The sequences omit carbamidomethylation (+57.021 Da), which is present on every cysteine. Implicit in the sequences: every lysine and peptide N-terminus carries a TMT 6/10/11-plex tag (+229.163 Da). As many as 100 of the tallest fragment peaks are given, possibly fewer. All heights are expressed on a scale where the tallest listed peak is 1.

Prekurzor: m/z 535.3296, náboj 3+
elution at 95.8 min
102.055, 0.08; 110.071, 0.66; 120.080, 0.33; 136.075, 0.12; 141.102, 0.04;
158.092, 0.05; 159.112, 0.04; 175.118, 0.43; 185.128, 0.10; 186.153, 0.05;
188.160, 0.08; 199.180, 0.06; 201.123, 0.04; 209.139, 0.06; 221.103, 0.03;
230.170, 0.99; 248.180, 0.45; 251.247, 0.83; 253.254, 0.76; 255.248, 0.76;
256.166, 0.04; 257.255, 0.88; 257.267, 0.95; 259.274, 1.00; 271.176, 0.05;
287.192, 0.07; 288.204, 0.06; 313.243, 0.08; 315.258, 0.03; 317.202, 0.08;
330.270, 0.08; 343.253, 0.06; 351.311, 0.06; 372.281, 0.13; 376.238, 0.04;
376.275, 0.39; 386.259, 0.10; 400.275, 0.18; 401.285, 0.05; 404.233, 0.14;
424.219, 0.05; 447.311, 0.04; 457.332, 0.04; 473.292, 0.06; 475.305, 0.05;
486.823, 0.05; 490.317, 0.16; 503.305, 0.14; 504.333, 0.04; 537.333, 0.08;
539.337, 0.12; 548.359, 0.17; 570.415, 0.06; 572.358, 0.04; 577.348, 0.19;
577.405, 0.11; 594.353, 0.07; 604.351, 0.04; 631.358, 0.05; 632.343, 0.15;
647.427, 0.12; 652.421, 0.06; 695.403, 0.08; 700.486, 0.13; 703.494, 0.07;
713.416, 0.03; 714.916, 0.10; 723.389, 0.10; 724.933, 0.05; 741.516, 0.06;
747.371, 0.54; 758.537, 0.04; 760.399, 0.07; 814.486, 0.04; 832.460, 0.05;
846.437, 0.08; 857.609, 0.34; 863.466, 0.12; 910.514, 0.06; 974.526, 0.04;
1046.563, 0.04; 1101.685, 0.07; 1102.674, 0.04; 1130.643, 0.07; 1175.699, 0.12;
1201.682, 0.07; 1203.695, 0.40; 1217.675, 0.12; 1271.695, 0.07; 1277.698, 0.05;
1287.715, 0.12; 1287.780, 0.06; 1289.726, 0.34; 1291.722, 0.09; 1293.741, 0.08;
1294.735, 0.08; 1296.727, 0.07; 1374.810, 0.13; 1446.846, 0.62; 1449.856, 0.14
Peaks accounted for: y1+ +R at 175.118; y2+ +I at 288.204; y3+ +L at 401.285; y4+ +K at 758.537; y5+ +V at 857.609; y6++ +D at 486.823; y7+ +E at 1101.685; y9+ +SV at 1287.780; b1+ +S at 317.202; b2+ +S at 404.233; b3+ +V at 503.305; b4+ +E at 632.343; b5+ +D at 747.371; b6+ +V at 846.437; b7+ +K at 1203.695; y1-NH3+ at 158.092; y2-NH3+ at 271.176; y4-NH3+ at 741.516; a2+ at 376.238; a3+ at 475.305; a4+ at 604.351; a7+ at 1175.699; immonium E at 102.055; whole tag at 230.170
Call: SSVEDVKLIR - high
Molecular formula: C65[13C]8H128N16[15N]2O21
Error: -2.5 ppm
Explained intensity: 24%
Bond coverage: 9 of 9
Measured neutral mass: 1602.967 Da
Order not shown by the fragments: none

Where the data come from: The sample material stems from Mytilus galloprovincialis. Sample conditions: material: oocytes; multiplexed conditions: seawater control, DMSO 1.5 M, ethylene glycol 1.5 M, each cryoprotectant with flash freezing or monitored slow freezing; fraction: 5. Proteins were proteolysed with trypsin. The mass spectrometer used for acquisition was LTQ Orbitrap Elite.